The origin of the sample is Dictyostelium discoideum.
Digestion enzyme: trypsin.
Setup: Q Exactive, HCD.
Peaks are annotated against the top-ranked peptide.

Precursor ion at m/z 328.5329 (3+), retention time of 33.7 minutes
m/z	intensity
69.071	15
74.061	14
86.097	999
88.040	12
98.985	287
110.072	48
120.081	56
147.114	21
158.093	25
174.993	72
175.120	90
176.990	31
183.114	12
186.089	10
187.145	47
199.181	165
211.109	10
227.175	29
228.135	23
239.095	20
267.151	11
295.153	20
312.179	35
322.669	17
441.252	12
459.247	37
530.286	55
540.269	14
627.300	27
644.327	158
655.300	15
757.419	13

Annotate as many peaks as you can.
y1 (175.120) | y2 (312.179) | y3 (459.247) | y4 (530.286) | y5 (644.327) | y5 2+ (322.669) | y6 (757.419) | b2 (227.175) | y1-NH3 (158.093) | y2-NH3 (295.153) | y5-NH3 (627.300) | a2 (199.181) | int(NA) (186.089) | int(IN) (228.135) | immonium L/I (86.097) | immonium H (110.072) | immonium F (120.081)

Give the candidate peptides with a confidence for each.
1) LLINAFHR | 0.99

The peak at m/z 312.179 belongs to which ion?
What appears at m/z 312.179 is y2, namely the last 2 residues (HR), charge 1+.